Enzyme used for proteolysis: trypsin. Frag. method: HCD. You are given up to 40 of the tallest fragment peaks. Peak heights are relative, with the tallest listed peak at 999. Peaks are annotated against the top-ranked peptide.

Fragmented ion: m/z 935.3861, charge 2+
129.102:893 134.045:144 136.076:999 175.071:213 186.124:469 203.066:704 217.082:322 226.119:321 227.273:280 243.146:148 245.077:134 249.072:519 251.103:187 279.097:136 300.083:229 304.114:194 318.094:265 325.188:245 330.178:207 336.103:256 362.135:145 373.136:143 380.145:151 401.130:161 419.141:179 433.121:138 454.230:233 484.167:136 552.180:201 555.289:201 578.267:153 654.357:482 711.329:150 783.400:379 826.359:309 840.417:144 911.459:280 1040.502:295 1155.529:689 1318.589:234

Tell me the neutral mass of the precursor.
The expression (m/z − 1.00728) × 2 evaluates to 1868.758 Da.

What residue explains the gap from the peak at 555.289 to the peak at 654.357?
Difference 99.068, in line with valine (V) (residue mass 99.068).

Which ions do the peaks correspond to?
y1 +D 134.045; y2 +D 249.072; y3 +S 336.103; y5 +TD 552.180; b4 330.178; b6 +PQ 555.289; b7 +V 654.357; b8 +E 783.400; b9 +G 840.417; b10 +A 911.459; b11 +E 1040.502; b12 +D 1155.529; b12^2 578.267; b13 +Y 1318.589; y3-18 318.094; y4-18 433.121; int DS-28 175.071; int GK 186.124; int DS 203.066; int TD 217.082; int PQ 226.119; int GGK 243.146; int ED 245.077; int DY-28 251.103; int DY 279.097; int TDS 304.114; int PQV 325.188; int DYT-18 362.135; int GAED 373.136; int DYT 380.145; int TDSD 419.141; int PQVE 454.230; Y immonium 136.076

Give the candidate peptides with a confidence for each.
SGGKPQVEGAEDYTDSDD (0.99)

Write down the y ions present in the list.
y1, y2, y3 and y5.

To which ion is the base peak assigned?
The identity of the m/z 136.076 peak is Y immonium: the immonium ion of tyrosine.

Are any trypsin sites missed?
Zero missed sites.

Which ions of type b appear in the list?
b4, b6, b7, b8, b9, b10, b11, b12 and b13.